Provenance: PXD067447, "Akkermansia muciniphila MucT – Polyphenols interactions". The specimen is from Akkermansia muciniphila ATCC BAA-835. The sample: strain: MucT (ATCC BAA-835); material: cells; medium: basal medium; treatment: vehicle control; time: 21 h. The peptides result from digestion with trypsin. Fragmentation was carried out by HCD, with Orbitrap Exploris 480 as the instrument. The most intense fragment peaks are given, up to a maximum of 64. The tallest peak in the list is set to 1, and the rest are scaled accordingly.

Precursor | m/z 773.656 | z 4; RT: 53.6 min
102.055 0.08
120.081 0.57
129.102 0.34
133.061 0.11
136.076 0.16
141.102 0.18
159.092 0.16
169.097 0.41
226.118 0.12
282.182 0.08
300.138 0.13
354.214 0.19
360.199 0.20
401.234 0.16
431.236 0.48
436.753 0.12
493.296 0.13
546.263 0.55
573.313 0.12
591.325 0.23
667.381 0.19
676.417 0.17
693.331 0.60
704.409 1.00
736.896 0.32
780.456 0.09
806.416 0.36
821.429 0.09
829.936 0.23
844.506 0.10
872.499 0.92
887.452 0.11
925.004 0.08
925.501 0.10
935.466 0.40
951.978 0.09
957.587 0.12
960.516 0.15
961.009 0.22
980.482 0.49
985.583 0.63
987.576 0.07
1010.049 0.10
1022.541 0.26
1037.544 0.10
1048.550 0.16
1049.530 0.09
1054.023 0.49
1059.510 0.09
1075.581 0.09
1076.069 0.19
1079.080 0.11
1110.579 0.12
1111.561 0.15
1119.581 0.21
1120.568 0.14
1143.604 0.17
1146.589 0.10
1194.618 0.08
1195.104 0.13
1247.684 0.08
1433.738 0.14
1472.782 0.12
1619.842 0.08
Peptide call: RVYATLPAIFGEDWPQKALELFDAGGAR
ID confidence: 0.99
Modified residues: none; Matched intensity: 81%; Bond coverage: 19 of 27; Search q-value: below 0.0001; Organism: Akkermansia muciniphila; Precursor neutral mass: 3090.595 Da
Explained peaks: 102.06 imm(E), 120.08 b2-NH3++, 136.08 imm(Y), 141.10 internal PA-CO, 159.09 imm(W), 169.10 internal PA, 226.12 internal PQ, 282.18 internal LPA, 354.21 internal PQK, 360.20 y4, 401.23 b7++, 431.24 y5, 436.75 b8++, 493.30 b9++, 546.26 y6, 573.31 b5-H2O, 591.33 b5, 667.38 internal PQKALE, 676.42 a6, 693.33 y7, 704.41 b6, 736.90 y14++, 806.42 y8, 821.43 y15-NH3++, 829.94 y15++, 844.51 a8, 872.50 b8, 887.45 y16++, 935.47 y9, 951.98 y17++, 957.59 a9, 980.48 y18++, 985.58 b9, 1022.54 b18++, 1048.55 y10, 1054.02 y19++, 1079.08 b19++, 1119.58 y11, 1143.60 b20++, 1247.68 y12, 1433.74 b13, 1472.78 y14